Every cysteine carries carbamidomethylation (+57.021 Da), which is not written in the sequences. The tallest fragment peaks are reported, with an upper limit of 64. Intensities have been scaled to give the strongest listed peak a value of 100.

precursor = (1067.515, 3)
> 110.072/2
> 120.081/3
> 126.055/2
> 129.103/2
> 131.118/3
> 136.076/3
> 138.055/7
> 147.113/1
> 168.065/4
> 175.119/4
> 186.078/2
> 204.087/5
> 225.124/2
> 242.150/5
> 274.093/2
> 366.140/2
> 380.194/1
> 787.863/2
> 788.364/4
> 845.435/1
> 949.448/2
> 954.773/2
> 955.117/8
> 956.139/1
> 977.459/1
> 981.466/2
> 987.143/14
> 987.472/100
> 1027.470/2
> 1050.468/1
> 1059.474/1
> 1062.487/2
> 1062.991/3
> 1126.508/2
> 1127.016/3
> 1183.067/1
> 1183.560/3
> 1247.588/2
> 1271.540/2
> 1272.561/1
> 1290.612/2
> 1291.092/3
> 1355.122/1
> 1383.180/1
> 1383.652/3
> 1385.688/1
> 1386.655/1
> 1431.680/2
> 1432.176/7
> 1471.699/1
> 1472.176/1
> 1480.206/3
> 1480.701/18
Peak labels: y1 +R (175.119), y11 (1271.540), y13++ +FR (787.863), y18++ (1062.487), y19++ +Q (1126.508), y20++ +L (1183.067), y22++ +SQ (1290.612), y25++ +PGQ (1431.680), y26++ +P (1480.206), b2 +LQ (242.150), b26++ (1432.176), y26-NH3++ (1471.699), b2-NH3 (225.124), imm F (120.081), imm Y (136.076), y13++ iso1 (788.364), y18++ iso1 (1062.991), y19++ iso1 (1127.016)
Top hit: LQPPGQSQLQASYVEFRPSQGCSPGYYR [fairly confident]
Modified residues: only the fixed ones
Chemical formula: C141H210N40O44S
Calculated mass: 3199.5145 Da
Share of listed intensity explained: 19%
Observed mass: 3199.523 Da
Specificity: one end was not made by the enzyme

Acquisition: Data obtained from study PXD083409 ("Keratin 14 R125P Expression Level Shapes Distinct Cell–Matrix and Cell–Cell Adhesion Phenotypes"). Sample: Homo sapiens. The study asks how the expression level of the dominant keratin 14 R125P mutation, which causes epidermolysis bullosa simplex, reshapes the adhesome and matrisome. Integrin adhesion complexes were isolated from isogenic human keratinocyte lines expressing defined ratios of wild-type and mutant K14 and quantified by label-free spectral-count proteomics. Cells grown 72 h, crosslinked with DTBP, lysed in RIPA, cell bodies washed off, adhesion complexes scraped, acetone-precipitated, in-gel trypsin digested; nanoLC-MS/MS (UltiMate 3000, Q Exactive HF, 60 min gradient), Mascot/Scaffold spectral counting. The sample: material: integrin adhesion complexes from keratinocytes; time: 72 h culture; extract: DTBP-crosslinked integrin adhesion complex isolation, in-gel trypsin digestion. Protease: trypsin. Mass spectrometer used: Q Exactive HF.